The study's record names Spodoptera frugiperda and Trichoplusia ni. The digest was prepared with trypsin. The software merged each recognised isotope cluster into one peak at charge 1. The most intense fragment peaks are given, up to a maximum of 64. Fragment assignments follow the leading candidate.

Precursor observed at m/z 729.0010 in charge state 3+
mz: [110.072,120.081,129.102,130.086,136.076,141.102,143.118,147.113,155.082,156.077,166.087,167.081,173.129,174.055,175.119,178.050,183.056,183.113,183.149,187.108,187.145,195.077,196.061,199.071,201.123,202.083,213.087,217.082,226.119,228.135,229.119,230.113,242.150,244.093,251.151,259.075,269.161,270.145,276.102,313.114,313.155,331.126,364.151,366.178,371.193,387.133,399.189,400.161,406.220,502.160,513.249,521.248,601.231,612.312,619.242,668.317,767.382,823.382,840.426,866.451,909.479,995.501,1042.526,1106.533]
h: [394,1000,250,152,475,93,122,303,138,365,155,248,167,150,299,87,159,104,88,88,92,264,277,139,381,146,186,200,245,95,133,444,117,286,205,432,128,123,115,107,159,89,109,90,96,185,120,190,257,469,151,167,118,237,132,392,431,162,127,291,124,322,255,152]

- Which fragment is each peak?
  156.077 -> y1; 269.161 -> y2; 406.220 -> y3; 521.248 -> y4; 668.317 -> y5; 767.382 -> y6; 866.451 -> y7; 995.501 -> y8; 619.242 -> b5; 251.151 -> y2-H2O; 1106.533 -> y9-NH3; 213.087 -> b2-CH4SO; 259.075 -> b2-H2O; 387.133 -> b3-H2O; 502.160 -> b4-H2O; 601.231 -> b5-H2O; 313.114 -> internal ESN-H2O; 331.126 -> internal ESN; 366.178 -> internal DHL; 371.193 -> internal LQE; 400.161 -> internal FDH; 513.249 -> internal FDHL; 110.072 -> H immonium; 120.081 -> F immonium

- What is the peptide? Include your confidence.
  EM(ox)QDVESNLQEVVFDHLH (high)

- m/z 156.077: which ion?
  m/z 156.077, ion y1, the last residue (H), charge 1+.

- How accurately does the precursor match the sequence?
  Error +0.8 ppm vs. calculated m/z 729.0004.

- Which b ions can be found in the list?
  b5.